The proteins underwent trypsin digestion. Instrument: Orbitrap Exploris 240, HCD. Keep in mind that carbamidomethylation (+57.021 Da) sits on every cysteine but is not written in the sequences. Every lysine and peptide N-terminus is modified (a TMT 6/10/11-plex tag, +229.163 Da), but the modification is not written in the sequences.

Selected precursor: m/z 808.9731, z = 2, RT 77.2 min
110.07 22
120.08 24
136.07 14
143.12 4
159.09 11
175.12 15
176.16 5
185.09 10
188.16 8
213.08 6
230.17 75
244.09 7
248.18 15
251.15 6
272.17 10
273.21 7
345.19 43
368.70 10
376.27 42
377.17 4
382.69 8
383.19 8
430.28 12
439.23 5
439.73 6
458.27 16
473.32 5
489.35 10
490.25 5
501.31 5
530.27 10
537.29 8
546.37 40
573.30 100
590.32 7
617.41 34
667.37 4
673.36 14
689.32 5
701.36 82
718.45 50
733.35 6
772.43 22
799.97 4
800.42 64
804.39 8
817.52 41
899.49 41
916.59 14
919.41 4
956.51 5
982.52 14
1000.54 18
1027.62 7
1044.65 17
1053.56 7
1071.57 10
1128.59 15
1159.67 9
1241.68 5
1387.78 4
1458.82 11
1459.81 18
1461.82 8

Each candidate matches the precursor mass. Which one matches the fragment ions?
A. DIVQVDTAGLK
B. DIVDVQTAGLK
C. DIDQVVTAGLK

Best fit: C
b and y ions with a match: 13 for A, 13 for B and 18 for C.

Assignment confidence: secure
Fragment matches: y1 (376.27); y2 (489.35); y3 (546.37); y4 (617.41); y5 (718.45); y6 (817.52); y7 (916.59); y8 (1044.65); y9 (1159.67); b1 (345.19); b2 (458.27); b3 (573.30); b4 (701.36); b5 (800.42); b6 (899.49); b7 (1000.54); b8 (1071.57); b9 (1128.59); b10 (1241.68); y8-NH3 (1027.62); b7-H2O (982.52); b8-H2O (1053.56); a2 (430.28); a4 (673.36); a5 (772.43); parent-H2O^2+ (799.97); internal DQ (244.09); whole tag (230.17)